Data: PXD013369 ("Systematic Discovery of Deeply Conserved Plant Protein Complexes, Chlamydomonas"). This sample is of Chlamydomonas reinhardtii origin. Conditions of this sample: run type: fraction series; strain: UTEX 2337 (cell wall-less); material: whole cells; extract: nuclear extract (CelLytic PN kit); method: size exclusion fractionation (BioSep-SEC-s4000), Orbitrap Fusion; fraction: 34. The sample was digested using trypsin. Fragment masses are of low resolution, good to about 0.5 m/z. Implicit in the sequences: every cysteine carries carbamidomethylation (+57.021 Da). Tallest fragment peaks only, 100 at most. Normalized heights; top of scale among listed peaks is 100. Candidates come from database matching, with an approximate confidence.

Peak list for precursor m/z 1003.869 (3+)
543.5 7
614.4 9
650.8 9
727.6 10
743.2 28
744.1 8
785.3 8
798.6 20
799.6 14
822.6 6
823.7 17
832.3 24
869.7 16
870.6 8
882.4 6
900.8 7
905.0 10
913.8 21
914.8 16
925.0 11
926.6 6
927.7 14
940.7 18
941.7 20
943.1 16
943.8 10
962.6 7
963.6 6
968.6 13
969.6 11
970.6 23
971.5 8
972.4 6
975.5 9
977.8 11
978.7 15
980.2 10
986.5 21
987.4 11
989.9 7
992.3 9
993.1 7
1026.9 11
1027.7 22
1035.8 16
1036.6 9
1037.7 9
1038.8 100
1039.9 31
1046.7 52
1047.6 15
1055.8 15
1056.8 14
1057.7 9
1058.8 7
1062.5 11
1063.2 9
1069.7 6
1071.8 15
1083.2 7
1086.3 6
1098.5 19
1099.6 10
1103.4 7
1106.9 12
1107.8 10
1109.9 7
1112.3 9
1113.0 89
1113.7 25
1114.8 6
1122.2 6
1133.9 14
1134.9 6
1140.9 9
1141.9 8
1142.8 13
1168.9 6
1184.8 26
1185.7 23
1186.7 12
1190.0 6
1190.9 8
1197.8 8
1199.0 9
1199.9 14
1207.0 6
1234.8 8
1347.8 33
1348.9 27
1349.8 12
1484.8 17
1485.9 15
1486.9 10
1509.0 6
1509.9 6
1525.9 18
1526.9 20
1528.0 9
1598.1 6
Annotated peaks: 543.5 y5, 614.4 y6, 727.6 y7, 743.2 y14(2+), 798.6 y8, 832.3 b16(2+), 869.7 y9, 870.6 y9 isotope, 913.8 b17(2+), 940.7 y10, 962.6 y18(2+), 1035.8 b19(2+), 1037.7 y11-H2O, 1055.8 y11, 1069.7 b11-NH3, 1106.9 b21(2+), 1122.2 y21(2+), 1184.8 y12, 1347.8 y13, 1348.9 y13 isotope, 1484.8 y14, 1485.9 y14 isotope, 1509.0 b15-NH3, 1509.9 b15-NH3 isotope, 1525.9 b15, 1526.9 b15 isotope
Peptide: QGTVARPGGYVVNLLHYEDAAALAAAILR - secure
Formula: C135H217N39O39 | Explained intensity: 28% | Cleavages seen: 12 of 28 | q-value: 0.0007 | From protein: NAD(P)-binding domain-containing protein (CHLRE_13g608000v5, A0A2K3D1L4) | Location: 196-224 | Precursor neutral mass: 3008.585 Da